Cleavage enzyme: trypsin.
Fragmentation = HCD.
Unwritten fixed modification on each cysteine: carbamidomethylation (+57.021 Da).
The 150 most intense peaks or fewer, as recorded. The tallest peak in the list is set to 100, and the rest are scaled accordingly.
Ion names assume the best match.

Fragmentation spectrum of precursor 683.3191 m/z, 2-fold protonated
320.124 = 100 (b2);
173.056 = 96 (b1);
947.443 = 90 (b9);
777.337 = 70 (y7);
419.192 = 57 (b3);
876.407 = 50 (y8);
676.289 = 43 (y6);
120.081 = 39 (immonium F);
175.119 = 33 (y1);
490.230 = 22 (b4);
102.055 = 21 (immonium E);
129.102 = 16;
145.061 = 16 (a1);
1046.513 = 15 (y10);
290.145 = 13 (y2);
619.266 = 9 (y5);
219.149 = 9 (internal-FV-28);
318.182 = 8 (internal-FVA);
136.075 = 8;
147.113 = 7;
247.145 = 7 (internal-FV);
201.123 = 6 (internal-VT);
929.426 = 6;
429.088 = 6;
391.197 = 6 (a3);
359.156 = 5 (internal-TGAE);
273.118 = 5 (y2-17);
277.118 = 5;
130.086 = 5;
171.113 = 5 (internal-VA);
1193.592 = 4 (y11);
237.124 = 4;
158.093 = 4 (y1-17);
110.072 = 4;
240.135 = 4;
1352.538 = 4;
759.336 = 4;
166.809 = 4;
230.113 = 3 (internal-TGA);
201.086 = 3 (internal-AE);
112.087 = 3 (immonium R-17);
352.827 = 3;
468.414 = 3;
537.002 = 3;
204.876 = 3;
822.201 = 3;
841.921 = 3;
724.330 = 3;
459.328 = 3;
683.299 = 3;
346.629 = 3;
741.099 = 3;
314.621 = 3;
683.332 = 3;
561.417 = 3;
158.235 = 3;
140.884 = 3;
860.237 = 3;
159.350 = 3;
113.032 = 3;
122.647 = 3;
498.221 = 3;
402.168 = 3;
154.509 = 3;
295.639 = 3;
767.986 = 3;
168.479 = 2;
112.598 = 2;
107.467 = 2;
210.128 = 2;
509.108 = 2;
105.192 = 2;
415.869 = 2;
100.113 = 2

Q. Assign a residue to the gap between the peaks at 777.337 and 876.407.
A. The gap equals 99.070 and corresponds to valine (V), which has a residue mass of 99.068.

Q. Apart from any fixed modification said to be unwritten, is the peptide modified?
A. Yes, the peptide has carbamylation on the N-terminus.

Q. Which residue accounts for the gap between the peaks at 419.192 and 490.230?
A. A difference of 71.038 is observed; it matches alanine (A), residue mass 71.037.

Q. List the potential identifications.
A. (+43.01)-EFVAVTGAEEDR (confidence 99%)

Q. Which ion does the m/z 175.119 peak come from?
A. The peak at m/z 175.119 is y1: the last residue (R), charge 1+.

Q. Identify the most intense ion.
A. The peak at m/z 320.124 is assigned to b2, which represents the first 2 residues (EF), charge 1+.